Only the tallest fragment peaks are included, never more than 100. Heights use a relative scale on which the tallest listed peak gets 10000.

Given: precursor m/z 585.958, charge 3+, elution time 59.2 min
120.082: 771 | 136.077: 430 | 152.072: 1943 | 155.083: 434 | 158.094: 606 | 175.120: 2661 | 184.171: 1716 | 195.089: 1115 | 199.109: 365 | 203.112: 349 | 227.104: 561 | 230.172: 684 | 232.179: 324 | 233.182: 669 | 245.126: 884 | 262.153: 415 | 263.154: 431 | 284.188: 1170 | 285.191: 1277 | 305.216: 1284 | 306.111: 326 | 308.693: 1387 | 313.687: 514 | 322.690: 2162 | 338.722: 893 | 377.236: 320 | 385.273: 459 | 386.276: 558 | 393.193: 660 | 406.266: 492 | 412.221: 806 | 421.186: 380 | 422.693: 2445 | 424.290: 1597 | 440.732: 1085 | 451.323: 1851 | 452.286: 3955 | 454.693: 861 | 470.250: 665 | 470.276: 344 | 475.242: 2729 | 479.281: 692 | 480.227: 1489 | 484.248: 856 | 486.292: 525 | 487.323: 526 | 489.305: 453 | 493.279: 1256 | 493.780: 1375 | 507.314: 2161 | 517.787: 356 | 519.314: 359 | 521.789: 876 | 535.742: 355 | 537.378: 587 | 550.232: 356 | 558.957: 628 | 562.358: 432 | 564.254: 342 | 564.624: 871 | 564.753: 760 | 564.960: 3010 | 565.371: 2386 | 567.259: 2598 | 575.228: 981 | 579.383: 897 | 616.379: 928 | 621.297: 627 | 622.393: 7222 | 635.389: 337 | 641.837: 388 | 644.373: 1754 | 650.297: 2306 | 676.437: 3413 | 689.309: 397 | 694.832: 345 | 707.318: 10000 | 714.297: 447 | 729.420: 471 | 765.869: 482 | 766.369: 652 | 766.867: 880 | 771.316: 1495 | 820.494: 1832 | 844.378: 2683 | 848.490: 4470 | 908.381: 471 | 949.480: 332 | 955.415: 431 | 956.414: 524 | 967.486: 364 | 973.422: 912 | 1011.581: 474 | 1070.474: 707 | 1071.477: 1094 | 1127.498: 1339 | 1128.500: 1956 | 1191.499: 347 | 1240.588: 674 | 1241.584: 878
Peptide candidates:
1) [TMTpro]-FLGPEHGM[Oxidation]SSMSR (confidence 99%)
Molecular formula: C68[13C]7H119N19[15N]2O23S2 | Calculated mass: 1754.8405 Da | Matched intensity: 54% | Bond coverage: 11 of 12 | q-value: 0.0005 | From protein: Leucine-rich repeat-containing protein 7 (Lrrc7, Q80TE7) | Protein's organism: Mus musculus | Measured neutral mass: 1754.852 Da | Residues the ladder does not order: P4-E5
Fragment assignments:
- 120.082: F immonium
- 158.094: y1-NH3
- 175.120: y1
- 245.126: y2-NH3
- 262.153: y2
- 305.216: tag ion
- 306.111: internal SSM
- 393.193: y3
- 421.186: internal GPEH
- 422.693: y8-CH4SO²⁺
- 424.290: a1
- 452.286: b1
- 454.693: y8²⁺
- 480.227: y4
- 493.279: b6²⁺
- 493.780: b6²⁺ isotope
- 521.789: b7²⁺
- 537.378: a2
- 550.232: y5-NH3
- 564.624: precursor-CH4SO³⁺
- 565.371: b2
- 567.259: y5
- 622.393: b3
- 650.297: y6-CH4SO
- 707.318: y7-CH4SO
- 714.297: y6
- 771.316: y7
- 820.494: a5
- 844.378: y8-CH4SO
- 848.490: b5
- 908.381: y8
- 973.422: y9-CH4SO
- 1070.474: y10-CH4SO
- 1127.498: y11-CH4SO
- 1191.499: y11
- 1240.588: y12-CH4SO
- 1241.584: y12-CH4SO isotope

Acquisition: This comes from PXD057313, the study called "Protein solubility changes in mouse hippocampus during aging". Biological source: Mus musculus. Sample details: run type: fraction series; material: hippocampus; fraction: 6. Digestion enzyme: trypsin. How were the spectra acquired? On Orbitrap Exploris 480, using HCD.